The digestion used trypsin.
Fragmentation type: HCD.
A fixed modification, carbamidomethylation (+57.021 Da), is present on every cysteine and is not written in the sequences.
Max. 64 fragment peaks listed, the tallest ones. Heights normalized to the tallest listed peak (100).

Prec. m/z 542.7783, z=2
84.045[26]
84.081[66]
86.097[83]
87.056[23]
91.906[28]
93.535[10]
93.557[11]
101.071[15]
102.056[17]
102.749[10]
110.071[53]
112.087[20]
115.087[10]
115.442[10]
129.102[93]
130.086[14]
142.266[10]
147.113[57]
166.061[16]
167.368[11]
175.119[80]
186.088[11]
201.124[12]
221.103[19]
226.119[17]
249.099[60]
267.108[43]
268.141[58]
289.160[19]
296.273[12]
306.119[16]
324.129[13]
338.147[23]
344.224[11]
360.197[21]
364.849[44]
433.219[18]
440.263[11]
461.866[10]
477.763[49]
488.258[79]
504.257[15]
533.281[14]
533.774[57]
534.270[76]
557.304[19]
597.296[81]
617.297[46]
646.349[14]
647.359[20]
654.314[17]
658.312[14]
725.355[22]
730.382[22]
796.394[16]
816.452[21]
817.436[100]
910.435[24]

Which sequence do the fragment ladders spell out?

Precursor m/z 542.7783, charge 2+, neutral mass 1083.542 Da.

Here is the y series, read from the C-terminus and starting from water plus a proton (19.018):
y1 175.119: +156.101 = R
y2 289.160: +114.041 = N
y3 360.197: +71.037 = A
y4 488.258: +128.061 = Q
y5 617.297: +129.039 = E
y6 730.382: +113.085 = L/I
Delta mass, final y ion to intact peptide (MH+): 354.17 = an unresolved gap

The b ions, taken from the N-terminus, build up from a proton (1.007):
b 268.141: +267.134 = an unresolved gap
b 597.296: +329.155 = an unresolved gap
b 725.355: +128.059 = Q
b 796.394: +71.039 = A
b 910.435: +114.041 = N
From the final b ion to the whole peptide (MH+ minus water): 156.10 = R

b 268.141 plus y 730.382 differs from the neutral mass plus two protons by 87.03 = S

The steps fix <gap 267.134>SLEQANR, where a mass stands for residues that they leave open. L stands for leucine or isoleucine, which have the same mass.

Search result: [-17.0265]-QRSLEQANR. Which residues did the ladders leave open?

The gap of 267.134 is [-17.0265]-QR, calculated 267.133.
Total: 1083.542 Da calculated, 1083.542 Da from the precursor.

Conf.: secure, 99%
Peaks accounted for: 84.045 a1 | 86.097 L/I immonium | 87.056 N immonium | 101.071 Q immonium | 102.056 E immonium | 112.087 R-NH3 immonium | 175.119 y1 | 186.088 int(AN) | 201.124 int(SL) | 226.119 b4-NH3++ | 268.141 b2 | 289.160 y2 | 338.147 b3-NH3 | 360.197 y3 | 488.258 y4 | 533.774 p-H2O++ | 534.270 p-NH3++ | 597.296 b5 | 617.297 y5 | 725.355 b6 | 730.382 y6 | 796.394 b7 | 910.435 b8